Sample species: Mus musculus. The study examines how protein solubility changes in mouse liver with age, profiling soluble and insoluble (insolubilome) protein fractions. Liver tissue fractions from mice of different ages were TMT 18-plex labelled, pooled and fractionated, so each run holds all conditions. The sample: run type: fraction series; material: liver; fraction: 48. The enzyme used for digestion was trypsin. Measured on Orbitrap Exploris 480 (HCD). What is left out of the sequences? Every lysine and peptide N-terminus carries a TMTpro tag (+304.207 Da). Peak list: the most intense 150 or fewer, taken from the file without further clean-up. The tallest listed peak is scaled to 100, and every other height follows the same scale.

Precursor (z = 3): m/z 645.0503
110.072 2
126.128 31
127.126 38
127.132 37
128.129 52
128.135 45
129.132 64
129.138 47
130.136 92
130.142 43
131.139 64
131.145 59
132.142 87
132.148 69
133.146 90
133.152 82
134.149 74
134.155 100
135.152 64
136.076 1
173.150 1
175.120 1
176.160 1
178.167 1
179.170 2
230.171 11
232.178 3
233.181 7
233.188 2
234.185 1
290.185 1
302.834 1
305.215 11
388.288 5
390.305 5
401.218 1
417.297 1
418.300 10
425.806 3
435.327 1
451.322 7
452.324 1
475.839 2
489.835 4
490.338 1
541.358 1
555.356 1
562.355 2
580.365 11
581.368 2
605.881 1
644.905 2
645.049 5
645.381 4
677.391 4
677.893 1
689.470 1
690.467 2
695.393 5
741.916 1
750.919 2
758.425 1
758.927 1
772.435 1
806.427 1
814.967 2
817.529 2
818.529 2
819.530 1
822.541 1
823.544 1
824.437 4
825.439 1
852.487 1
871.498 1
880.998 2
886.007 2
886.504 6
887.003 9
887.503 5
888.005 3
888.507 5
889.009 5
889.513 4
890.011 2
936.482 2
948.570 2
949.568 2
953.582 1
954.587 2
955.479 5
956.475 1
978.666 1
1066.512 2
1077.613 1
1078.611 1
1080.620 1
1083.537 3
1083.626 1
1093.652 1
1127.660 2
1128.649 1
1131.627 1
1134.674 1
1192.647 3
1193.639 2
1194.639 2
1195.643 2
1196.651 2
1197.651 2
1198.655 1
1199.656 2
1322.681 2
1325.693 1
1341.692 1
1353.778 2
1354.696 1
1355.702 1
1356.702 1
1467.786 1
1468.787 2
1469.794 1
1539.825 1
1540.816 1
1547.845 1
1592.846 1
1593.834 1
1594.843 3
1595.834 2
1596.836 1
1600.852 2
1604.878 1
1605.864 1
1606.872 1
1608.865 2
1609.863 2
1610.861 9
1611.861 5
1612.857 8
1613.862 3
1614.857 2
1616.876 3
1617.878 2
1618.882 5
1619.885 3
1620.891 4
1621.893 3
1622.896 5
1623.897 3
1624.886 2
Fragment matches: 451.322: y_1 +K, 580.365: y_2 +E, 695.393: y_3 +D, 824.437: y_4 +E, 955.479: y_5 +M, 1083.537: y_6 +Q, 758.425: y_7(2+) +K, 418.300: b_1 +L, 425.806: b_2(2+) +K, 978.666: b_3 +Q, 489.835: b_3(2+), 555.356: b_4(2+) +M, 1353.778: b_6 +ED, 677.391: b_6(2+), 741.916: b_7(2+) +E, 562.355: y_2-18, 806.427: y_4-18, 1066.512: y_6-17, 417.297: b_2-17(2+), 390.305: a_1, 645.049: parent(3+), 305.215: cleaved tag, 126.128: tag reporter, 127.126: tag reporter, 127.132: tag reporter, 128.129: tag reporter, 128.135: tag reporter, 129.132: tag reporter, 129.138: tag reporter, 130.136: tag reporter, 130.142: tag reporter, 131.139: tag reporter, 131.145: tag reporter, 132.142: tag reporter, 132.148: tag reporter, 133.146: tag reporter, 133.152: tag reporter, 134.149: tag reporter, 134.155: tag reporter, 135.152: tag reporter, 452.324: y_1 M+1, 490.338: b_3(2+) M+1, 581.368: y_2 M+1, 645.381: parent(3+) M+1, 677.893: b_6(2+) M+1, 758.927: y_7(2+) M+1, 825.439: y_4 M+1, 956.475: y_5 M+1
Proposed peptides:
#1 LKQMEDEK (0.99)
Modifications: only the fixed ones
Calculated mass: 1932.1172 Da
Precursor mass error: +6.1 ppm
Share of listed intensity explained: 85%
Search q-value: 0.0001
Protein match: Myosin-9 (Myh9, Q8VDD5)
Protein positions: 1331-1338
Species: Mus musculus
Precursor neutral mass: 1932.129 Da
Residues whose order the peaks leave open: none